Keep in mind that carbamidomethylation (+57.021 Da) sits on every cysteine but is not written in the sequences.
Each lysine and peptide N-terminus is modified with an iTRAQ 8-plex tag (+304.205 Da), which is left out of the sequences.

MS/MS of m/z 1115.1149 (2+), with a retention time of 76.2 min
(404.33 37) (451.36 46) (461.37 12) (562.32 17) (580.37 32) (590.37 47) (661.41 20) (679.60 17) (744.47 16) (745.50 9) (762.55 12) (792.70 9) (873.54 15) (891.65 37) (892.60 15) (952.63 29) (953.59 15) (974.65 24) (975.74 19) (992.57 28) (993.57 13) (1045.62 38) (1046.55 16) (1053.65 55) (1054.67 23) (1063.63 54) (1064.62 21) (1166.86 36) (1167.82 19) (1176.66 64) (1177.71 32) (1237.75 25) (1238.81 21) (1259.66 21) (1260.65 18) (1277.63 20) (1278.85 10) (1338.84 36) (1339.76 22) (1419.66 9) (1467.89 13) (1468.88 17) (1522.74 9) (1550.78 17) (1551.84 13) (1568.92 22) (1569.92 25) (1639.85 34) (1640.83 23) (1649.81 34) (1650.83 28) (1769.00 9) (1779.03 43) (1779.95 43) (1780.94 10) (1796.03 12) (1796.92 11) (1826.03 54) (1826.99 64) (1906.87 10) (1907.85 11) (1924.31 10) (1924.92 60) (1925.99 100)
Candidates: {"VGEATETALTCLVEK": "99%"}
Mods: only the fixed ones; Theoretical neutral mass: 2228.2184 Da; Precursor mass error: -1.4 ppm; Intensity explained: 83%; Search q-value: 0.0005; Neutral mass: 2228.215 Da; Order taken from the database: none
Annotation: 404.33 -> b1+ | 451.36 -> y1+ | 461.37 -> b2+ | 562.32 -> a3+ or y2-H2O+ | 580.37 -> y2+ | 590.37 -> b3+ | 661.41 -> b4+ | 679.60 -> y3+ | 744.47 -> b5-H2O+ | 745.50 -> b5-H2O+ iso1 | 762.55 -> b5+ | 792.70 -> y4+ | 873.54 -> b6-H2O+ | 891.65 -> b6+ | 892.60 -> b6+ iso1 | 952.63 -> y5+ | 953.59 -> y5+ iso1 | 974.65 -> b7-H2O+ | 992.57 -> b7+ | 993.57 -> b7+ iso1 | 1045.62 -> b8-H2O+ | 1046.55 -> b8-H2O+ iso1 | 1053.65 -> y6+ | 1054.67 -> y6+ iso1 | 1063.63 -> b8+ | 1064.62 -> b8+ iso1 | 1166.86 -> y7+ | 1167.82 -> y7+ iso1 | 1176.66 -> b9+ | 1177.71 -> b9+ iso1 | 1237.75 -> y8+ | 1238.81 -> y8+ iso1 | 1259.66 -> b10-H2O+ | 1260.65 -> b10-H2O+ iso1 | 1277.63 -> b10+ | 1338.84 -> y9+ | 1339.76 -> y9+ iso1 | 1419.66 -> b11-H2O+ | 1467.89 -> y10+ | 1550.78 -> b12+ | 1568.92 -> y11+ | 1569.92 -> y11+ iso1 | 1639.85 -> y12+ | 1640.83 -> y12+ iso1 | 1649.81 -> b13+ | 1650.83 -> b13+ iso1 | 1769.00 -> y13+ | 1779.03 -> b14+ | 1779.95 -> b14+ iso1 | 1826.03 -> y14+ | 1826.99 -> y14+ iso1

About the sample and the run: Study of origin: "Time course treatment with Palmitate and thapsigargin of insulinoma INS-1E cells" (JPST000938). Taxonomy: Rattus rattus. The sample: material: INS-1E insulinoma cells; strain: INS-1E. Protease for the digest: trypsin. Acquired on LTQ Orbitrap Velos with CID. Low-resolution MS/MS; allow 0.5 m/z on fragment masses.